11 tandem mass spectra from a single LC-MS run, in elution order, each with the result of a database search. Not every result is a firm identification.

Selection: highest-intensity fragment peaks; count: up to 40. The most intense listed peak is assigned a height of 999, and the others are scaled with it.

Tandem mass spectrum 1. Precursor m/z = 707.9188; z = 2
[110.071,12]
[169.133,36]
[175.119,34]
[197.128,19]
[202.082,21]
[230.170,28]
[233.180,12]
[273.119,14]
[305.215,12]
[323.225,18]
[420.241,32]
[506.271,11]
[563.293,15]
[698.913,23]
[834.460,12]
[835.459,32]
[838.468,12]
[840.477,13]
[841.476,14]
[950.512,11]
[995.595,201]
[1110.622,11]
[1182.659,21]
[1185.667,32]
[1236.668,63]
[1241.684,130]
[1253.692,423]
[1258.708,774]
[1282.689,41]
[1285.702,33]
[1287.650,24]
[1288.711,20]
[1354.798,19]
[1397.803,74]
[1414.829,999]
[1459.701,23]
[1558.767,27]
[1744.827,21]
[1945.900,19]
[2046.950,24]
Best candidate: [TMTpro]-DK[TMTpro]GPSFR - fairly confident
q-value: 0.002
Interpreted peaks:
175.119,y1
506.271,y4
563.293,y5
995.595,y6
420.241,b1
698.913,precursor-H2O++
1414.829,precursor
305.215,cleaved tag

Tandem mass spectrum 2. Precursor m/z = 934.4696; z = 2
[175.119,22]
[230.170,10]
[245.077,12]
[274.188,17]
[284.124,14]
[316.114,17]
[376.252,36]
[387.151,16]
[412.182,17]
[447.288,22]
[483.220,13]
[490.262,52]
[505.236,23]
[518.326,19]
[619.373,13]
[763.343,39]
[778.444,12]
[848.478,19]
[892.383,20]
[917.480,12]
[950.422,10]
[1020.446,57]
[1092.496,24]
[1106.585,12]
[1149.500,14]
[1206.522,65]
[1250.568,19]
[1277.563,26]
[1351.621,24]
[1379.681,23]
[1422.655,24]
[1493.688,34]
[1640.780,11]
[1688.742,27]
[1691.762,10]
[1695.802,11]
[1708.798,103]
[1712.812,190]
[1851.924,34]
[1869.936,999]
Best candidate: [TMTpro]-AAATSAAAGESADSEVR - fairly confident
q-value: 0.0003
Interpreted peaks:
175.119,y1
274.188,y2
490.262,y4
376.252,b1
447.288,b2
518.326,b3
619.373,b4
848.478,b7

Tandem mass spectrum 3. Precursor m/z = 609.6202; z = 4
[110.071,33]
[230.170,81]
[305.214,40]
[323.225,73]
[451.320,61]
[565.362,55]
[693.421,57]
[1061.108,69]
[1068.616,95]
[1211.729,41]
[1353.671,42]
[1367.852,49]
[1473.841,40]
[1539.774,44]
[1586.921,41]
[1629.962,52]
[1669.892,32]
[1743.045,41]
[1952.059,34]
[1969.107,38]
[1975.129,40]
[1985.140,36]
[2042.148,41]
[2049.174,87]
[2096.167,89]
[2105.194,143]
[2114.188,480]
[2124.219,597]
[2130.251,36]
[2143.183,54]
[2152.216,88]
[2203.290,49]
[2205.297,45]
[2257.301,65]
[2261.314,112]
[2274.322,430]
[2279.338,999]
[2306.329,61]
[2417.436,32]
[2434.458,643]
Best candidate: [TMTpro]-SK[TMTpro]EDK[TMTpro]EIQNK[TMTpro] - fairly confident
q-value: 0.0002
Interpreted peaks:
451.320,y1
565.362,y2
693.421,y3
1367.852,y6
1068.616,b4
1629.962,b6
1743.045,b7
1985.140,b9
305.214,cleaved tag

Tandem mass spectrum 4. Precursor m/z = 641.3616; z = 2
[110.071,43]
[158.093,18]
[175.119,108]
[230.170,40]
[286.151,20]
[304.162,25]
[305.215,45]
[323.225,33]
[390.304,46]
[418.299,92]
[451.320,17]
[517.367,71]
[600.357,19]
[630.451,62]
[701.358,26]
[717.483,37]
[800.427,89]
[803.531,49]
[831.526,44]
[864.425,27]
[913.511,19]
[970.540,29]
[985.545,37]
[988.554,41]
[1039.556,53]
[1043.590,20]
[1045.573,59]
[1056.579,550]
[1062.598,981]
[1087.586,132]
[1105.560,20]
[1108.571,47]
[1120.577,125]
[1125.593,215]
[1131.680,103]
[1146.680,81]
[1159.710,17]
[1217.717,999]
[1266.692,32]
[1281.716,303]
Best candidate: [TMTpro]-IVLSNM[Oxidation]ER - fairly confident
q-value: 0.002
Interpreted peaks:
175.119,y1
304.162,y2
864.425,y7
418.299,b1
517.367,b2
630.451,b3
717.483,b4
831.526,b5
158.093,y1-NH3
286.151,y2-H2O
701.358,y6-CH4SO
800.427,y7-CH4SO
390.304,a1
803.531,a5
1281.716,precursor
305.215,cleaved tag

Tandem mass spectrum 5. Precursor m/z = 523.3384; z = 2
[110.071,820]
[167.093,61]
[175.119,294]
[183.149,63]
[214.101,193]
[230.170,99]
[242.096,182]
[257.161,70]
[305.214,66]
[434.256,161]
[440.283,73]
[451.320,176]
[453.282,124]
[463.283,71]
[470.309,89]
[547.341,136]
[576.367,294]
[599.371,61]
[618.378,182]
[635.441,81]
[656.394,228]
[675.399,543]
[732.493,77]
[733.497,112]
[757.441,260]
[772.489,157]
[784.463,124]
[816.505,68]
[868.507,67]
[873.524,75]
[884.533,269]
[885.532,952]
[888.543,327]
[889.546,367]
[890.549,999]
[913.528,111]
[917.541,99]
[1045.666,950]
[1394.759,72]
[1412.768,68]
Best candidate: [TMTpro]-ASLPVVR - fairly confident
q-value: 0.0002
Interpreted peaks:
175.119,y1
470.309,y4
463.283,b2
576.367,b3
772.489,b5
257.161,y2-NH3
453.282,y4-NH3
1045.666,precursor
305.214,cleaved tag

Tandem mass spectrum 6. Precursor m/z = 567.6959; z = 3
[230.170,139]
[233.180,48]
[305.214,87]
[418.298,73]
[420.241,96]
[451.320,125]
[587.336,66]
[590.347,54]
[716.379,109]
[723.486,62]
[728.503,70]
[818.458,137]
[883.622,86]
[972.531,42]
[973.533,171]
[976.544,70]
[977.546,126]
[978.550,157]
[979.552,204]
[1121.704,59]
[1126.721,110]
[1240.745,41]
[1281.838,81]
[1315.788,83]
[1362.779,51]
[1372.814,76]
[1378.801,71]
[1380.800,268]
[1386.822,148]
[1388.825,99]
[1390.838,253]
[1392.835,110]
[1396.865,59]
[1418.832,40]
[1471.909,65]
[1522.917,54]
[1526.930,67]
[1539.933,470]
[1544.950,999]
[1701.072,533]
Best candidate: [TMTpro]-DGILDK[TMTpro]K[TMTpro] - fairly confident
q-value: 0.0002
Interpreted peaks:
451.320,y1
883.622,y2
1281.838,y6
420.241,b1
590.347,b3
818.458,b5
1701.072,precursor
305.214,cleaved tag

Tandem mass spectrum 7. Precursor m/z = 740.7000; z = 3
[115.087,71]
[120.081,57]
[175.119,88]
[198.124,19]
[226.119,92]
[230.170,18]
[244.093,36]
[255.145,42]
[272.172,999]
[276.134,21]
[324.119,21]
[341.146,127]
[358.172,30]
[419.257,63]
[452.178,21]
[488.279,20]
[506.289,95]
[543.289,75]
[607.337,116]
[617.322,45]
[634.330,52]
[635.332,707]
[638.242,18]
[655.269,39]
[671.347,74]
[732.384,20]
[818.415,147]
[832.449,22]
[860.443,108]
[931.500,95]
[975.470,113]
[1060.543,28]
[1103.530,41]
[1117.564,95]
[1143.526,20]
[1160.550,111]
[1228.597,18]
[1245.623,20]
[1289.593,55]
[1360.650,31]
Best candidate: [TMTpro]-NSEPQDQGELFQGVDPR - confident
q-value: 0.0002
Interpreted peaks:
175.119,y1
272.172,y2
543.289,y5
671.347,y6
818.415,y7
931.500,y8
1060.543,y9
1117.564,y10
1245.623,y11
1360.650,y12
419.257,b1
506.289,b2
635.332,b3
732.384,b4
860.443,b5
975.470,b6
1103.530,b7
1160.550,b8
1289.593,b9
255.145,y2-NH3
1228.597,y11-NH3
488.279,b2-H2O
617.322,b3-H2O
1143.526,b8-NH3
607.337,a3
832.449,a5
198.124,PQ-CO internal
226.119,PQ internal
244.093,QD internal
276.134,FQ internal
341.146,PQD internal
655.269,PQDQGE internal
120.081,imm. F

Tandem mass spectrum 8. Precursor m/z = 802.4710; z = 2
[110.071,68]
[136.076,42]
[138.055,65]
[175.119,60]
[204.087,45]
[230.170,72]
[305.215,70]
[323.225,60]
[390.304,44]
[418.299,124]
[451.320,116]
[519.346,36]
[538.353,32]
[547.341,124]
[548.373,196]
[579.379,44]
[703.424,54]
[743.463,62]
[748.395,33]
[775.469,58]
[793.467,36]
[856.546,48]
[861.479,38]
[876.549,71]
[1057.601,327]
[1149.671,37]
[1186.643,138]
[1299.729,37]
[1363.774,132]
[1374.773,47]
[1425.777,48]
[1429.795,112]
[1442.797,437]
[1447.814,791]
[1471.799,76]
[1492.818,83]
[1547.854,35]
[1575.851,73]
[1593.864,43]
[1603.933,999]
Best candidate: [TMTpro]-LEPVLSSSLAQR - fairly confident
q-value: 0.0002
Interpreted peaks:
175.119,y1
748.395,y7
861.479,y8
1057.601,y10
1186.643,y11
418.299,b1
547.341,b2
743.463,b4
856.546,b5
390.304,a1
519.346,a2
793.467,precursor-H2O++
1603.933,precursor
305.215,cleaved tag

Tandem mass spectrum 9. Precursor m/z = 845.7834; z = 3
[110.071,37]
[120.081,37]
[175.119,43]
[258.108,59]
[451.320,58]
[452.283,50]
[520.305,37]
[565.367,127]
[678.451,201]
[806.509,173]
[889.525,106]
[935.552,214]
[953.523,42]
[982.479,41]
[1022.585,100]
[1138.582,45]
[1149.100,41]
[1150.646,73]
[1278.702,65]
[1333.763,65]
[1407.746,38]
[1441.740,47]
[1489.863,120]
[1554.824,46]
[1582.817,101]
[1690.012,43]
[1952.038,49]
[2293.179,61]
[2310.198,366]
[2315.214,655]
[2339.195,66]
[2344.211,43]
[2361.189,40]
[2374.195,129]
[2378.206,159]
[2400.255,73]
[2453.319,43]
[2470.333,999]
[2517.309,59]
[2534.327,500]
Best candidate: [TMTpro]-SQPSYDRPSFLPPGPGLM[Oxidation]LR - fairly confident
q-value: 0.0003
Interpreted peaks:
175.119,y1
953.523,y9
520.305,b2
982.479,b6
1138.582,b7
1582.817,b11
889.525,y9-CH4SO
1333.763,y13-CH4SO
1489.863,y14-CH4SO
1952.038,y18-CH4SO
2344.211,b19-NH3
1554.824,a11
120.081,imm. F

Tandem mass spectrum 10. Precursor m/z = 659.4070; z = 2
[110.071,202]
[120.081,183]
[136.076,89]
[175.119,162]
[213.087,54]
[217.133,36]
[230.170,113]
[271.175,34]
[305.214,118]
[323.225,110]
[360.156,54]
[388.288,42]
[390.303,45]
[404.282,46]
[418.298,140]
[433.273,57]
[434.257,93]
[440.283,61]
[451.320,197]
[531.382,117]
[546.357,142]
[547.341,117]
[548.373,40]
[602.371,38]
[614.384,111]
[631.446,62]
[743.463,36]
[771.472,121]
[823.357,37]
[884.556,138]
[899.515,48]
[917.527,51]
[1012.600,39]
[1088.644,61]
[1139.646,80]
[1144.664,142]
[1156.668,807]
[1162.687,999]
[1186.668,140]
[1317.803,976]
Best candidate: [TMTpro]-ELPVSSLIR - fairly confident
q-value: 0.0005
Interpreted peaks:
175.119,y1
771.472,y7
884.556,y8
434.257,b1
547.341,b2
743.463,b4
917.527,b6
271.175,y2-NH3
899.515,b6-H2O
1012.600,b7-H2O
1317.803,precursor
305.214,cleaved tag

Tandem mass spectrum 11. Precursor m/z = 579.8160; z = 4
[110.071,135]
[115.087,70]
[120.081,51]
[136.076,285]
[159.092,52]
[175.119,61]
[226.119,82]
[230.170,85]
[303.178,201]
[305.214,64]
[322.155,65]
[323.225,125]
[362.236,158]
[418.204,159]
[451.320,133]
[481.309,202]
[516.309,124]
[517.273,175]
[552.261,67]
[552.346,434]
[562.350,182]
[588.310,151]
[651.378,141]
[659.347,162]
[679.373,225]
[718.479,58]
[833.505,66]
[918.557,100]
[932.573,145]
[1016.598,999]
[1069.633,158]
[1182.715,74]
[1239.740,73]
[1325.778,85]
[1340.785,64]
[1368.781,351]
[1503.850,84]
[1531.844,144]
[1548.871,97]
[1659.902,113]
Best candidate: [TMTpro]-LHLAEFQADSQGLLWQR - tentative
Interpreted peaks:
175.119,y1
303.178,y2
110.071,imm. H
120.081,imm. F
159.092,imm. W
305.214,cleaved tag

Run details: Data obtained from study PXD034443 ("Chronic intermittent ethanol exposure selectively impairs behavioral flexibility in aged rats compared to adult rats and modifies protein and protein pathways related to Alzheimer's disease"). Sample from Rattus norvegicus. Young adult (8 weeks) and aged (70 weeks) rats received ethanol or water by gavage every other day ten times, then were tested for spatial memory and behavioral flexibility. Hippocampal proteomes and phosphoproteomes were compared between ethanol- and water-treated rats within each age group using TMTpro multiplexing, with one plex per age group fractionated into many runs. Recorded for this sample: material: hippocampus; time: young adult (8 weeks old at start); tmt mix: ethanol gavage and water gavage rats; fraction: 8. Peptides were generated by digestion with trypsin. The measurements were made on Q Exactive HF.